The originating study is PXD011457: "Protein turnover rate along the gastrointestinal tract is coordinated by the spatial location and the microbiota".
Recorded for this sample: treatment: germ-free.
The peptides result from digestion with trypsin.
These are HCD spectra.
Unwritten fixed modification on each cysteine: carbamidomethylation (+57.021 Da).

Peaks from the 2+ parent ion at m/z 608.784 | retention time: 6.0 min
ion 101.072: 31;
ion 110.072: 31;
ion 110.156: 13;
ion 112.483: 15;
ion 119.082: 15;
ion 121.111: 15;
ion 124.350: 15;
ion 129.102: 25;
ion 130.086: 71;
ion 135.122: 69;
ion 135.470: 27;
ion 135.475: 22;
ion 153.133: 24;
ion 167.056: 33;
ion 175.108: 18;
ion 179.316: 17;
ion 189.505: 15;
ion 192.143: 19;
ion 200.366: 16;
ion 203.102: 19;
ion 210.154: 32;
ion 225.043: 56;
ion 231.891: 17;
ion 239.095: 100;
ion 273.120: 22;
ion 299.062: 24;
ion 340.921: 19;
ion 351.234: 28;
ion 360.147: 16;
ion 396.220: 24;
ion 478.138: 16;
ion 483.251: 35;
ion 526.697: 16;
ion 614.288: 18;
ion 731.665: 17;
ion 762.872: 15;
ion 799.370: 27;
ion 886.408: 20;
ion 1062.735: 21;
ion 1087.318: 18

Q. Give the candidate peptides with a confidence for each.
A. TTQSGQMSGEGK(+6)
ID confidence: very strong
Lower-ranked matches: none in contention

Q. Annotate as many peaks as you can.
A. 101.072: imm Q, 135.122: y1-H2O, 153.133: y1, 175.108: a2, 192.143: y2-H2O, 203.102: b2, 210.154: y2, 273.120: int(QSG), 396.220: y4, 483.251: y5, 614.288: y6, 799.370: y8, 886.408: y9

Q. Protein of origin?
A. Cleavage and polyadenylation specificity factor subunit 6 (Cpsf6, Q6NVF9), residues 174 to 185.